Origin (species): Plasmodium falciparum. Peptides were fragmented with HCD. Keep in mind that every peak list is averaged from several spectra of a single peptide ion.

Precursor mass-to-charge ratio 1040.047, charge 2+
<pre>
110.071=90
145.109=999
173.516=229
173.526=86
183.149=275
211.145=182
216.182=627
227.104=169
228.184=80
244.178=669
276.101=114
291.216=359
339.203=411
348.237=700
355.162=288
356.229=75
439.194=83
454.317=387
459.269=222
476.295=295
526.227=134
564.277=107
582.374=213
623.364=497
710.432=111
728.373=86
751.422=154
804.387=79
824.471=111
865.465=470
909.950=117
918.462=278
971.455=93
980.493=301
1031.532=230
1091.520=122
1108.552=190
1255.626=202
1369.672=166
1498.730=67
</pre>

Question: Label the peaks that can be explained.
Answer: 291.216 = y1; 348.237 = y2; 476.295 = y3; 623.364 = y4; 751.422 = y5; 865.465 = y6; 980.493 = y7; 1108.552 = y8; 1255.626 = y9; 1369.672 = y10; 918.462 = y14++; 244.178 = b1; 454.317 = b3; 582.374 = b4; 710.432 = b5; 824.471 = b6; 459.269 = y3-NH3; 1091.520 = y8-NH3; 804.387 = y12-H2O++; 909.950 = y14-NH3++; 216.182 = a1; 1031.532 = parent-NH3++; 183.149 = internal PL-CO; 211.145 = internal PL; 339.203 = internal PLQ; 728.373 = internal PLQQNF; 145.109 = tag ion

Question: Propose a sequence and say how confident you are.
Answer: (itraq4)-VPLQQNFQDNQFQGK(itraq4) (99%)

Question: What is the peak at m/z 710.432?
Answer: The m/z 710.432 peak is b5, meaning the first 5 residues (VPLQQ), charge 1+.